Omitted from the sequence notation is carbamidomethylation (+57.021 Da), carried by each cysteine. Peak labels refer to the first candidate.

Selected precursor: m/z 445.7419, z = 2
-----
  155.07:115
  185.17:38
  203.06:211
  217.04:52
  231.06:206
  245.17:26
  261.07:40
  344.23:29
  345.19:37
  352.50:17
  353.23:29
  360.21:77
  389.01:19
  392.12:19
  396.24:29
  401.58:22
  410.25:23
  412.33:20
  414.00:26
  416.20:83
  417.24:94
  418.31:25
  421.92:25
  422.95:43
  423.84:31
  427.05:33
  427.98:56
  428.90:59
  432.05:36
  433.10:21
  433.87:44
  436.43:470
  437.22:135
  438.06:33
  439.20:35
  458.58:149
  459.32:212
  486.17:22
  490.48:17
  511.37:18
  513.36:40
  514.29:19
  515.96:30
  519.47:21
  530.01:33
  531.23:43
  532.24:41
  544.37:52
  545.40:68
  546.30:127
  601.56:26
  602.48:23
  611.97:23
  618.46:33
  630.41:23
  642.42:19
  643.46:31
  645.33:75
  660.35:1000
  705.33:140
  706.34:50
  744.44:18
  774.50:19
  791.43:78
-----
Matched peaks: 203.06 is a2; 231.06 is b2; 261.07 is y2; 345.19 is b3; 360.21 is y3; 436.43 is p-18^2+; 459.32 is y4; 531.23 is b5; 546.30 is y5; 630.41 is b6; 660.35 is y6; 744.44 is b7; 791.43 is y7
Putative peptide: VMNSVVNK [high]
Modifications: none
Chemical formula: C37H67N11O12S
Precursor error: +0.1 ppm
Backbone bonds with an ion: 7 of 7
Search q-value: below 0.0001
Residues the ladder does not order: none

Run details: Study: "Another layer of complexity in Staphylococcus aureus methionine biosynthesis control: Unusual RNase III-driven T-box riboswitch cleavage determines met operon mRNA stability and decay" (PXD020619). The specimen is from Staphylococcus aureus subsp. aureus str. Newman. The sample: strain: Newman; material: cells; medium: chemically defined medium without methionine; treatment: methionine addition after methionine deprivation; dose: 10 mM methionine; time: 240 min after methionine addition; method: Orbitrap Elite, label-free. The proteins were cleaved with trypsin. Fragmentation method: CID. Fragments were measured at unit resolution, so match them within 0.5 m/z.